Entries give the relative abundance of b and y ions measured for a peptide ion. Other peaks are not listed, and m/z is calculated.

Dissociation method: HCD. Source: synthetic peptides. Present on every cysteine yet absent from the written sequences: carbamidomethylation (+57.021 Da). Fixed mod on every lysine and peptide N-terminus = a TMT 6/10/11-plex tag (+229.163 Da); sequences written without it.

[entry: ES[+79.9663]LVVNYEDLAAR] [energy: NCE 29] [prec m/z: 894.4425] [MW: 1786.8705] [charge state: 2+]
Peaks
175.119(33) y1
246.156(7) y2
317.193(9) y3
359.213(53) b1
430.277(100) y4
526.211(20) b2
545.304(20) y5
639.295(6) b3
674.347(5) y6
738.364(27) b4
837.432(62) b5
951.453(27) y8
1050.521(25) y9
1114.538(3) b7
1149.590(17) y10
1262.674(25) y11
1358.608(9) b9
1429.672(3) y12
1542.729(2) b11
1613.766(2) b12
END

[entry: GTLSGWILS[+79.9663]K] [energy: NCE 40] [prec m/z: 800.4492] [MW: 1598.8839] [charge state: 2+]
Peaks
287.192(22) b1
376.276(100) y1
388.239(47) b2
501.323(38) b3
588.355(27) b4
645.377(55) b5
831.456(73) b6
944.540(36) b7
1057.624(11) b8
END

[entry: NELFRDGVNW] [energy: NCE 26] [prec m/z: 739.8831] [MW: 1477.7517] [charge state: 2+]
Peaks
205.097(13) y1
319.140(33) y2
344.213(20) b1
445.258(24) b5²⁺
473.256(41) b2
502.772(100) b6²⁺
531.282(7) b7²⁺
580.817(19) b8²⁺
586.340(25) b3
637.838(87) b9²⁺
733.408(25) b4
746.358(9) y6
893.426(14) y7
1004.536(6) b6
1006.510(28) y8
1135.553(16) y9
1160.626(11) b8
1274.669(5) b9
END

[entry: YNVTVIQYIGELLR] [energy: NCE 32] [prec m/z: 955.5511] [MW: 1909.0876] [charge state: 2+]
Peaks
175.119(57) y1
288.203(7) y2
393.234(72) b1
401.287(35) y3
507.276(80) b2
530.330(6) y4
587.351(27) y5
606.345(85) b3
700.435(18) y6
707.393(61) b4
806.461(84) b5
863.499(32) y7
919.545(60) b6
991.557(39) y8
1047.604(57) b7
1104.641(73) y9
1203.710(40) y10
1210.667(34) b8
1304.757(100) y11
1323.751(25) b9
1380.772(5) b10
1403.826(37) y12
1509.815(23) b11
1517.869(78) y13
1622.899(9) b12
1735.983(14) b13
END

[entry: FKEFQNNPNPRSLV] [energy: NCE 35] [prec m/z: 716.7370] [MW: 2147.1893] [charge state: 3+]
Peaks
118.086(3) y1
231.170(7) y2
367.752(14) b2²⁺
377.239(13) b1
391.730(6) y7²⁺
432.273(58) b3²⁺
474.303(2) y4
505.807(33) b4²⁺
569.837(50) b5²⁺
571.356(41) y5
626.858(61) b6²⁺
683.880(100) b7²⁺
685.399(11) y6
732.406(8) b8²⁺
734.497(2) b2
782.452(70) y7
789.427(29) b9²⁺
837.954(3) b10²⁺
863.539(6) b3
886.486(8) y13²⁺
896.495(15) y8
959.520(1) b12²⁺
1010.538(20) y9
1138.596(9) y10
1252.709(3) b6
1285.665(9) y11
1366.752(3) b7
1414.707(3) y12
END

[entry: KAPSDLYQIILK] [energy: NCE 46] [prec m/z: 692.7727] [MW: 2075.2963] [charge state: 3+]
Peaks
294.218(5) b1²⁺
329.736(5) b2²⁺
376.276(25) y1
421.779(3) b4²⁺
479.292(100) b5²⁺
489.360(23) y2
535.834(14) b6²⁺
587.428(10) b1
602.444(13) y3
617.366(7) b7²⁺
658.465(5) b2
681.395(5) b8²⁺
715.528(5) y4
843.586(1) y5
957.577(10) b5
1070.661(2) b6
1233.724(1) b7
END

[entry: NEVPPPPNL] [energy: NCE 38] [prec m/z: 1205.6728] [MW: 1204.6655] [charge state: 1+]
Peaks
246.145(5) y2
343.198(31) y3
344.213(23) b1
440.250(100) y4
473.256(93) b2
537.303(47) y5
572.324(30) b3
634.356(31) y6
669.377(16) b4
766.430(2) b5
END

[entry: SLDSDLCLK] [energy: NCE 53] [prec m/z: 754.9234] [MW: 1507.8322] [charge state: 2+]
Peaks
317.202(100) b1
376.276(27) y1
430.286(19) b2
489.360(6) y2
545.313(58) b3
632.345(9) b4
649.390(6) y3
747.372(60) b5
762.474(2) y4
860.456(2) b6
END